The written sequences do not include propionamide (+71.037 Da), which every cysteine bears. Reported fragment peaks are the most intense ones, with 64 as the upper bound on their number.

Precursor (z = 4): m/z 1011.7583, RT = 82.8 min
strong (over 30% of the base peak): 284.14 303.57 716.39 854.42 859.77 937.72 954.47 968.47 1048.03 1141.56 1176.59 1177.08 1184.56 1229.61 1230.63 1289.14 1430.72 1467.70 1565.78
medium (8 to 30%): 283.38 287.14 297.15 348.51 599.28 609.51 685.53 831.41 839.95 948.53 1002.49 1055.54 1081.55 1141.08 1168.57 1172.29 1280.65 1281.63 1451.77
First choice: GISQAIEENLEPWPQAWDDSVLNGSLLLHDPSASINK (90%)
Mods: none; Precursor mass error: +3.2 ppm; Share of listed intensity explained: 61%; Backbone bonds with an ion: 13 of 36; Observed mass: 4043.004 Da; Order not shown by the fragments: G1-L10, P14-Q15, D18-V21, L22-N23, G24-L27, P31-K37
Explained peaks: [(284.14, "internal PW"), (287.14, "internal SQA"), (297.15, "internal PQA"), (716.39, "y7"), (831.41, "y8"), (839.95, "y16++"), (859.77, "y24+++"), (968.47, "y9"), (1048.03, "y20++"), (1055.54, "b10"), (1081.55, "y10"), (1141.08, "y21++"), (1176.59, "y22++"), (1184.56, "b11"), (1280.65, "y24-NH3++"), (1281.63, "b12"), (1289.14, "y24++"), (1430.72, "y26++"), (1451.77, "y14"), (1467.70, "b13")]

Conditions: organism=Bos taurus. Sample conditions: strain: German Holstein; material: kidney cortex and medulla; medium: total mixed ration, 15% crude protein. Protein cleavage by trypsin. The spectra were recorded on Q Exactive HF.